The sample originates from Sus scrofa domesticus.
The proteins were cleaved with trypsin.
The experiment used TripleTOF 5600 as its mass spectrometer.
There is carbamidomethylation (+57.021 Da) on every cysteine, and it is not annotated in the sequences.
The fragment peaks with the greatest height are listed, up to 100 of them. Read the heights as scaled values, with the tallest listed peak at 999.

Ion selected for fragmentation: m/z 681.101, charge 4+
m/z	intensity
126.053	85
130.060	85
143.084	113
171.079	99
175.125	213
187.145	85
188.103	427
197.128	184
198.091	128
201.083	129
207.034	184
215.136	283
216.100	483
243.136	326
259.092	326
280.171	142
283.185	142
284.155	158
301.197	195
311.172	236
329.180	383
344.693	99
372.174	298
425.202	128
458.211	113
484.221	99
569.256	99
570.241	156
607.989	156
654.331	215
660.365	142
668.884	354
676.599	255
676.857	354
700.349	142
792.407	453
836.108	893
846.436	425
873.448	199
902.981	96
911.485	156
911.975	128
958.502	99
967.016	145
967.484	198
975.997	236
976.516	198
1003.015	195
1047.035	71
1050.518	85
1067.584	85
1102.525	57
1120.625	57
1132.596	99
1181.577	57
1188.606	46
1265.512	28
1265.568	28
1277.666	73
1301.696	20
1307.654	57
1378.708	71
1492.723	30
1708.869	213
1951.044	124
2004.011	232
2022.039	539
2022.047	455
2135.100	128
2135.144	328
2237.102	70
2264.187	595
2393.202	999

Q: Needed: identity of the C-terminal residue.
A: Arginine [R].

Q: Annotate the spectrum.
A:
y4 2+	280.17
y5 2+ +E	344.69
y10 2+	668.88
y13 +QED	1708.87
y14 2+ +L	911.49
y14 3+	607.99
y15 2+ +E	976.00
y16 +A	2022.04
y17 +I	2135.10
y18 +E	2264.19
y18 2+	1132.60
y19 +E	2393.20
y20 3+ +L	836.11
b2 +NT	216.10
b3 +L	329.18
b6 +EEI	700.35
y8-NH3	1050.52
y10-NH3 2+	660.37
y13-NH3 2+	846.44
y14-NH3 2+	902.98
y15-H2O 2+	967.02
y15-NH3 2+	967.48
y16-H2O	2004.01
y16-NH3 2+	1003.02
y19-NH3 2+	1188.61
b2-H2O	198.09
b3-H2O	311.17
b5-H2O	569.26
b5-NH3	570.24
a2	188.10
precursor-H2O 4+	676.60
internal-LE	243.14
internal-EE	259.09

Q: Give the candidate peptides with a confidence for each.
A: NTLEEIAELQEDIRHLEEDLRR
ID confidence: 0.99

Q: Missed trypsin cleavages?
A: The enzyme failed to cut after R14 and R21, giving a count of 2.

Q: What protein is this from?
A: Tektin (TEKT2, F1SV60), residues 285 to 306.

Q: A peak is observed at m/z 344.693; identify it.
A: The ion at m/z 344.693 is y5 2+, corresponding to the last 5 residues (EDLRR), charge 2+.

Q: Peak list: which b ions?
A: b2, b3 and b6.